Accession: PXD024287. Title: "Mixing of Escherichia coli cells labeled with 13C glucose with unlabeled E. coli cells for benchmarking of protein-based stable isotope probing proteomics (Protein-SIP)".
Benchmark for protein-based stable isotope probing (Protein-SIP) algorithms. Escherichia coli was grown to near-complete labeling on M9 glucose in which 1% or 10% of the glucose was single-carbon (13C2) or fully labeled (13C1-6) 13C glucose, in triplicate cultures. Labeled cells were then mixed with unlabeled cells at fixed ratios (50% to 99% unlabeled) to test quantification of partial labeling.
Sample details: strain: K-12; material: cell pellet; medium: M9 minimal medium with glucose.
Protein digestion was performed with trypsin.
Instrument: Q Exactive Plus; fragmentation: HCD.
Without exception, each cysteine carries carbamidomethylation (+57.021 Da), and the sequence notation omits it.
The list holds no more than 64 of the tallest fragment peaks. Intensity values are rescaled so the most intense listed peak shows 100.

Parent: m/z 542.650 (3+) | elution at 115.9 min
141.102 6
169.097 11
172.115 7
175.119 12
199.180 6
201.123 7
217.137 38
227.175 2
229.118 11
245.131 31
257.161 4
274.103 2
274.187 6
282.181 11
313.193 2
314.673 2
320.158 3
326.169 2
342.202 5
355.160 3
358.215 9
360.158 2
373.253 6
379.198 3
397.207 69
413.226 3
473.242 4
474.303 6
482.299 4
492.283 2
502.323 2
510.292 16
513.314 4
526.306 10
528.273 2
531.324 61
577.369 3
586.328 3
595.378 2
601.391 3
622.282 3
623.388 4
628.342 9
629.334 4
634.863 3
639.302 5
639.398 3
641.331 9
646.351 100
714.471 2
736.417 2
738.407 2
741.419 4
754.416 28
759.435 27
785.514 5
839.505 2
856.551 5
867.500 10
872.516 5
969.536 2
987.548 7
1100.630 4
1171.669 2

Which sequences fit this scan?
MIIPALDLIDGTVVR, probability 0.99

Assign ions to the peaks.
141.102 [internal PA-CO] | 169.097 [internal PA] | 175.119 [y1] | 199.180 [internal II-CO] | 201.123 [internal TV] | 217.137 [a2] | 227.175 [internal II] | 229.118 [internal LD] | 245.131 [b2] | 257.161 [y2-NH3] | 274.103 [internal DGT] | 274.187 [y2] | 282.181 [internal IPA] | 314.673 [y6-H2O++] | 342.202 [internal LDL] | 358.215 [b3] | 373.253 [y3] | 397.207 [internal PALD] | 474.303 [y4] | 510.292 [internal PALDL] | 513.314 [y5-H2O] | 526.306 [b5] | 531.324 [y5] | 628.342 [y6-H2O] | 634.863 [y12++] | 646.351 [y6] | 741.419 [y7-H2O] | 754.416 [b7] | 759.435 [y7] | 839.505 [a8] | 867.500 [b8] | 872.516 [y8] | 969.536 [y9-H2O] | 987.548 [y9] | 1100.630 [y10] | 1171.669 [y11]

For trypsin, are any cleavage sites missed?
No missed sites.

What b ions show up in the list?
b2, b3, b5, b7 and b8.

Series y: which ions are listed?
y1, y2, y3, y4, y5, y6, y7, y8, y9, y10, y11 and y12.

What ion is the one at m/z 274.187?
m/z: 274.187 | Ion: y2 | Description: the last 2 residues (VR), charge 1+